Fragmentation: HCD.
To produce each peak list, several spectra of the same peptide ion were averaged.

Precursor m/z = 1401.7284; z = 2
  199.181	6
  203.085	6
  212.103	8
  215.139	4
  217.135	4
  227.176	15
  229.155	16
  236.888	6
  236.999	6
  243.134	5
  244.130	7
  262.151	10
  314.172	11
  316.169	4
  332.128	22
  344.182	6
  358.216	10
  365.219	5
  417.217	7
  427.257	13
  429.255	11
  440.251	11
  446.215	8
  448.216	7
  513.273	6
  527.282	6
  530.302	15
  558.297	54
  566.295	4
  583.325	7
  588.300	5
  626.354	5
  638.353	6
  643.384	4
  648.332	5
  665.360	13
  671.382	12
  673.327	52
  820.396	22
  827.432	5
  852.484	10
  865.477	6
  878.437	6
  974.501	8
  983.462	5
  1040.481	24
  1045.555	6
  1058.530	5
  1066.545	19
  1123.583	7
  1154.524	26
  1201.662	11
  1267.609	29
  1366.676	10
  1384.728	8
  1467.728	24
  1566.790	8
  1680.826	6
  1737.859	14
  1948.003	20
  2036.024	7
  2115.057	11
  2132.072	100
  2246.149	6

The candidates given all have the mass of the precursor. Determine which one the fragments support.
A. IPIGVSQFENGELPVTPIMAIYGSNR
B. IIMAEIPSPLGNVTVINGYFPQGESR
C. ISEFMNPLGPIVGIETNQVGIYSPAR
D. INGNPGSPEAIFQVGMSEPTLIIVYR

It is B, IIMAEIPSPLGNVTVINGYFPQGESR. Looking at matched b and y ions, we get 1 for A, 22 for B, 0 for C and 0 for D.

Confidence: 99%
Ion assignments:
2132.072	y20+
558.297	b5+
673.327	y6+
1267.609	y11+
1154.524	y10+
1040.481	y9+
1467.728	y13+
332.128	int MAE
820.396	y7+
1948.003	y18+
1066.545	y20++
530.302	a5+
227.176	b2+
1737.859	y16+
671.382	b6+
314.172	int AEI
429.255	b4+
2115.057	y20-NH3+
1366.676	y12+
262.151	y2+
358.216	b3+
974.501	y18++
1566.790	y14+
448.216	y4+
199.181	a2+
203.085	int MA
1680.826	y15+
983.462	y8+
243.134	int EI
316.169	int IMA
215.139	int EI-CO
566.295	int PSPLGN
643.384	a6+